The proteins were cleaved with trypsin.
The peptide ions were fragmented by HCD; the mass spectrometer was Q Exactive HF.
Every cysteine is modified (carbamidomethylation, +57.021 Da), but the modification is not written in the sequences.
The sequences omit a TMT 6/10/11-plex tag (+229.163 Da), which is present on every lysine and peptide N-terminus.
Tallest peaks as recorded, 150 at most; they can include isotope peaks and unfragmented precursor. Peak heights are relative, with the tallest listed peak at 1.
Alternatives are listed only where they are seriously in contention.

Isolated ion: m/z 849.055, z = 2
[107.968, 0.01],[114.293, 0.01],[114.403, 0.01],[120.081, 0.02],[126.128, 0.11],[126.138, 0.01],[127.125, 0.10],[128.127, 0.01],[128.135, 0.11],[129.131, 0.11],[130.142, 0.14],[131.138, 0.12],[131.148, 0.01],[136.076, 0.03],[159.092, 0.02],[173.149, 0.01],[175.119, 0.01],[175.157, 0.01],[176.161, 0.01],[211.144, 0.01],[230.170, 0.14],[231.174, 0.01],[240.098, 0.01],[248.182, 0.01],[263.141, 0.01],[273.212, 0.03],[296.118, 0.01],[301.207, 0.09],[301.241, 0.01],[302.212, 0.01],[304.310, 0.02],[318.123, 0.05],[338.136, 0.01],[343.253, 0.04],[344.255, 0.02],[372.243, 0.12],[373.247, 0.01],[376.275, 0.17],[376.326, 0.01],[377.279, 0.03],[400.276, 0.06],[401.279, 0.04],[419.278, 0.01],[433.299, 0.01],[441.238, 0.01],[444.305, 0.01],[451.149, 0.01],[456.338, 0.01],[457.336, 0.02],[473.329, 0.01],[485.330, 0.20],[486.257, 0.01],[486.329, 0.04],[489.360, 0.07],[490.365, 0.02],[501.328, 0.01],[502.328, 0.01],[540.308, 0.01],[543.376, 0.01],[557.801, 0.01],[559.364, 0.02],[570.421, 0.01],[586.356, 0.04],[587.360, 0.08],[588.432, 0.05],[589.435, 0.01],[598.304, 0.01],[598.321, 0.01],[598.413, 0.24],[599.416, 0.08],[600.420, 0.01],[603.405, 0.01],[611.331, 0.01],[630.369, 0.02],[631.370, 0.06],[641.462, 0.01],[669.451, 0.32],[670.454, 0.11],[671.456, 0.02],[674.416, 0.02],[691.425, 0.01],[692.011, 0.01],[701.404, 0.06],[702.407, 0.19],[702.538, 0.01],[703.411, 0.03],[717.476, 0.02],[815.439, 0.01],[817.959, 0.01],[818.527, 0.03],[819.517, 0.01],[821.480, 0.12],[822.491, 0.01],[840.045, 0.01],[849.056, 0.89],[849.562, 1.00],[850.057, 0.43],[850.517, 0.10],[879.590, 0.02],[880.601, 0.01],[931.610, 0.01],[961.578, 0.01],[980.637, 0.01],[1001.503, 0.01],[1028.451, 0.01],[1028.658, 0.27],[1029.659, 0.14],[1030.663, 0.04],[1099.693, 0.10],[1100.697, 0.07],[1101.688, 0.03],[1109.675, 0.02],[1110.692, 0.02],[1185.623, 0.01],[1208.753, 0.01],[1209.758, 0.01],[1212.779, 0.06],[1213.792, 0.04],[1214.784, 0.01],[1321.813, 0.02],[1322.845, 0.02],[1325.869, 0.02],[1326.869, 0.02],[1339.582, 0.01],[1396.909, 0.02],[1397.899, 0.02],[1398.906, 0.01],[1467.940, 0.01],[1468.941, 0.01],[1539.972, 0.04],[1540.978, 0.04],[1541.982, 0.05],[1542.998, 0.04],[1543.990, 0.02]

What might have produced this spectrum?
AALLAPLTEVIK (prob. 0.99)

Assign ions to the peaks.
849.562 = precursor++ M+1; 849.056 = precursor++; 850.057 = precursor++ M+2; 669.451 = b5; 1028.658 = y7; 598.413 = b4; 485.330 = b3; 376.275 = y1; 1029.659 = y7 M+1; 130.142 = reporter ion; 230.170 = whole tag; 131.138 = reporter ion; 372.243 = b2; 128.135 = reporter ion; 670.454 = b5 M+1; 129.131 = reporter ion; 126.128 = reporter ion; 1099.693 = y8; 127.125 = reporter ion; 301.207 = b1; 599.416 = b4 M+1; 489.360 = y2; 1100.697 = y8 M+1; 1212.779 = y9; 588.432 = y3; 1213.792 = y9 M+1; 1030.663 = y7 M+2; 486.329 = b3 M+1; 818.527 = y5; 377.279 = y1 M+1; 273.212 = a1; 457.336 = a3; 1325.869 = y10; 490.365 = y2 M+1; 1109.675 = b9; 879.590 = b7; 717.476 = y4; 1326.869 = y10 M+1; 1396.909 = y11; 671.456 = b5 M+2; 1321.813 = b11; 1209.758 = b10 M+1; 373.247 = b2 M+1; 540.308 = internal PLTEV; 600.420 = b4 M+2; 1208.753 = b10; 231.174 = whole tag M+1; 570.421 = y3-H2O; 980.637 = b8; 931.610 = y6; 589.435 = y3 M+1; 302.212 = b1 M+1; 211.144 = internal PL; 880.601 = b7 M+1; 441.238 = internal PLTE; 131.148 = reporter ion; 840.045 = precursor-H2O++; 128.127 = reporter ion